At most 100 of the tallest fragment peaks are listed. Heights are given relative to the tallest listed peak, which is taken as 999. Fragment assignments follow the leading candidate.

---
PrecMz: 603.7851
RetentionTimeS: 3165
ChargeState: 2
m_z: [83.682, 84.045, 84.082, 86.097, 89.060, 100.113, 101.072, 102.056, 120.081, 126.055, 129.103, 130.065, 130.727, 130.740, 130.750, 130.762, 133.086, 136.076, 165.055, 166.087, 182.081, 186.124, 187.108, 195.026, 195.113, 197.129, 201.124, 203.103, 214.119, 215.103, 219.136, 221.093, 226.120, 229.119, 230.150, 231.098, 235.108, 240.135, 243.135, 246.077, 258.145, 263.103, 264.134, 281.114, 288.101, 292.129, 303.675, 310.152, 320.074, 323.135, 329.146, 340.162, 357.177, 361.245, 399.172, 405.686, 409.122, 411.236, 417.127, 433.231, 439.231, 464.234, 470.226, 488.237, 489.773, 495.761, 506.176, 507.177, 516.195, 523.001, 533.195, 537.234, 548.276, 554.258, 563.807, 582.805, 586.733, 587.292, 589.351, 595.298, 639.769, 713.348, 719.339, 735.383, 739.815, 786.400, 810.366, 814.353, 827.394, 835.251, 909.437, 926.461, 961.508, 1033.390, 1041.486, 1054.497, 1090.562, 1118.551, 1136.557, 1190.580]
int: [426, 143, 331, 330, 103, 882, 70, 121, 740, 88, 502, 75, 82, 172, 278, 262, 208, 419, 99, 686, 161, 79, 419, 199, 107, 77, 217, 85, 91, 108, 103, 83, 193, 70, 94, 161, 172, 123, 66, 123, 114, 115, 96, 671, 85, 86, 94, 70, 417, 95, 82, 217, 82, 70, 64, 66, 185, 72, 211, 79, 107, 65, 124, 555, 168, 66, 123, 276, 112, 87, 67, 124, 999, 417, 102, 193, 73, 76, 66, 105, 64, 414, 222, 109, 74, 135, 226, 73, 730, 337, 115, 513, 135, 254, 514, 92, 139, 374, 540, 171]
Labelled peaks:
y1: 166.087
y2: 281.114
y6: 719.339
b2: 258.145
b4: 488.237
b6: 713.348
b6²⁺: 357.177
b7: 827.394
b8: 926.461
b9: 1041.486
y2-H2O: 263.103
b2-H2O: 240.135
b4-H2O: 470.226
b7-NH3: 810.366
b7-NH3²⁺: 405.686
b8-NH3: 909.437
a2: 230.150
internal NVD: 329.146
internal PQN: 340.162
internal PQNV: 439.231
internal PQNVD: 554.258
E-H2O immonium: 84.045
K-NH3 immonium: 84.082
Q immonium: 101.072
E immonium: 102.056
F immonium: 120.081
Suggested sequence: KETEPQNVDF, 0.99
Modifications: none
Chemical formula: C52H79N13O20
Precursor mass error: -0.7 ppm
Source protein: Pleckstrin homology domain-containing family A member 5 (PLEKHA5, Q9HAU0)
Residues: 983-992
Observed mass: 1205.556 Da
Order not shown by the fragments: K1-E2, T3-E4, P5-Q6

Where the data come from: This sample is of Homo sapiens origin. Recorded for this sample: material: xenograft tumor from NSG mouse; clinical group: acute myeloid leukemia; extract: MHC class I peptides. Protease treatment was omitted before the peptides were measured. Instrument for these spectra: Q Exactive HF.